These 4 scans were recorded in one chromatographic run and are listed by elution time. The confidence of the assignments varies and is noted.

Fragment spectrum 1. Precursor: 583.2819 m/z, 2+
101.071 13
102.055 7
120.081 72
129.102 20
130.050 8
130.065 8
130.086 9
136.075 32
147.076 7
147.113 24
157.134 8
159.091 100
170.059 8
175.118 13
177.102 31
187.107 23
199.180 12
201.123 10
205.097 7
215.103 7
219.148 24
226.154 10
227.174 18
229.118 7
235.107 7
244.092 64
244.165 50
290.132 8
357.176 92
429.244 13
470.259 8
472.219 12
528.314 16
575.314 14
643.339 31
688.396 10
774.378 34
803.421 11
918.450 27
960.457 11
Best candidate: GFWMDVGQPK selected as M+1
Conf.: 99%
Matched intensity: 55%
Ion assignments: 147.113 y(1)+ | 244.165 y(2)+ | 429.244 y(4)+ | 528.314 y(5)+ | 643.339 y(6)+ | 774.378 y(7)+ | 960.457 y(8)+ | 205.097 b(2)+ | 129.102 y(1)-H2O+ | 130.086 y(1)-NH3+ | 226.154 y(2)-H2O+ | 472.219 y(8)-NH3++ | 177.102 a(2)+ | 187.107 internal DV-CO | 215.103 internal DV | 101.071 immonium Q | 120.081 immonium F | 159.091 immonium W

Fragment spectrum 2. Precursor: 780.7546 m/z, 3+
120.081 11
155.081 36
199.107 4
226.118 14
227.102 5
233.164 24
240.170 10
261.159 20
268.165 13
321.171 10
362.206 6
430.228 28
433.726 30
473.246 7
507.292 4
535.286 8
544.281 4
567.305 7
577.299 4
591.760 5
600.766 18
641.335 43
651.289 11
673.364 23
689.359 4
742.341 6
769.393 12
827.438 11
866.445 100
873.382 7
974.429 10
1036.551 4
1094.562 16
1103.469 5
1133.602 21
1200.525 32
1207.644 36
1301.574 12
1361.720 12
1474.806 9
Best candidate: GPPGPPGLPGPP(ox)GLPGLPGAPAGPSGR
Conf.: 30%
Ion assignments: 473.246 y(5)+ | 544.281 y(6)+ | 641.335 y(7)+ | 321.171 y(7)++ | 769.393 y(9)+ | 866.445 y(10)+ | 433.726 y(10)++ | 1036.551 y(12)+ | 1133.602 y(13)+ | 567.305 y(13)++ | 155.081 b(2)+ | 673.364 b(8)+ | 827.438 b(10)+ | 1094.562 b(13)+ | 1207.644 b(14)+ | 1361.720 b(16)+ | 1474.806 b(17)+ | 226.118 internal PGA | 268.165 internal PGL | 535.286 internal PGPP(ox)GL

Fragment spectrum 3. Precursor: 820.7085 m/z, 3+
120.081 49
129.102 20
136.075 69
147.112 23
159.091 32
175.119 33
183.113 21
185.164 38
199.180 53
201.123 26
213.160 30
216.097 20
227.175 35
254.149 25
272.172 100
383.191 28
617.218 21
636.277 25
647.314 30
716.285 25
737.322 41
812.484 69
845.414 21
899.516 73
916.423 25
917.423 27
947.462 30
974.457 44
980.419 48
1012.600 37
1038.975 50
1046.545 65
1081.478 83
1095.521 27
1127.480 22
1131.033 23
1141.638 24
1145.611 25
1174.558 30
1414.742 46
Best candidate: LVSSPC(cam)C(cam)IVTSQFGWTANM(ox)ER selected as M+1
Conf.: 85%
Matched intensity: 24%
Ion assignments: 175.119 y(1)+ | 636.277 y(5)+ | 737.322 y(6)+ | 980.419 y(8)+ | 1127.480 y(9)+ | 213.160 b(2)+ | 917.423 b(8)+ | 916.423 y(8)-CH4SO+ | 185.164 a(2)+ | 120.081 immonium F | 159.091 immonium W

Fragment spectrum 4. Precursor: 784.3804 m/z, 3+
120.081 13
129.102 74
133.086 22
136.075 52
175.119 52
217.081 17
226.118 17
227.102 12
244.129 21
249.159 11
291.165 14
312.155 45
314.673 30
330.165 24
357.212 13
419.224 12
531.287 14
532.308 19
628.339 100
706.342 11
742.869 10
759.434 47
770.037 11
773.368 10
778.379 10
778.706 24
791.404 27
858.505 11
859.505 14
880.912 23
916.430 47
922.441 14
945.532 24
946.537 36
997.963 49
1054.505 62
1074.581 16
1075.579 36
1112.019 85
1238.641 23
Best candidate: unknown

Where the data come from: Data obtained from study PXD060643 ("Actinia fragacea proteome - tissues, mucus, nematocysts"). Taxon: Actinia fragacea. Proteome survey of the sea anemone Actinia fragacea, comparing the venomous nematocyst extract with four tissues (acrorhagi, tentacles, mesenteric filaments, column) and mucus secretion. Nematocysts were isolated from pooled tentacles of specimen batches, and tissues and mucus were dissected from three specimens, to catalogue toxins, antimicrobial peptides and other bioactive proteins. The sample: material: nematocysts; extract: SDT buffer protein extract, trypsin digest. The peptides come from proteins digested with trypsin. The mass spectrometer was Q Exactive HF.